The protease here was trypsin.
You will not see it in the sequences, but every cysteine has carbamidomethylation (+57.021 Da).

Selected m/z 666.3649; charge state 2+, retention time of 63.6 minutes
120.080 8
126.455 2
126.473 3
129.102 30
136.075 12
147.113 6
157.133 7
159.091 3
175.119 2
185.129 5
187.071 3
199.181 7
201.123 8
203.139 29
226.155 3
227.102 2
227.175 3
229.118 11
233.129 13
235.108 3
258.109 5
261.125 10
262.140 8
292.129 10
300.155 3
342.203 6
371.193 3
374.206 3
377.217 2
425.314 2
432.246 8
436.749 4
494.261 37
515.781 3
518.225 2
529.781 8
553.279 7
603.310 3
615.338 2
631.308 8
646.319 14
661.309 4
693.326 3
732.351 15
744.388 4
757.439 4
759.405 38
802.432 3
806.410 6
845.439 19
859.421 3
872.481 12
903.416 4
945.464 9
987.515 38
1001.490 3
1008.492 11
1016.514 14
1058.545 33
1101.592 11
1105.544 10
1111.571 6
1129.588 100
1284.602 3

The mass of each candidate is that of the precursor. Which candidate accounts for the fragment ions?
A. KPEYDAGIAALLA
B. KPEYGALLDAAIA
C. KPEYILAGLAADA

The answer is B, KPEYGALLDAAIA.

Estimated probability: 0.99
Annotation: 136.08 -> imm(Y), 185.13 -> y2-H2O, 187.07 -> internal DA, 199.18 -> internal LL-CO, 201.12 -> internal LD-CO, 203.14 -> y2, 226.16 -> b2, 227.10 -> internal PE, 227.18 -> internal LL, 229.12 -> internal LD, 258.11 -> internal DAA, 292.13 -> internal YGA, 300.16 -> internal LDA, 342.20 -> internal LLD, 371.19 -> internal LDAA, 436.75 -> b8 2+, 494.26 -> b9 2+, 518.23 -> internal PEYGA, 529.78 -> b10 2+, 631.31 -> internal PEYGAL, 646.32 -> b6, 757.44 -> y8, 759.41 -> b7, 872.48 -> b8, 987.52 -> b9, 1058.55 -> b10, 1101.59 -> a11, 1111.57 -> b11-H2O, 1129.59 -> b11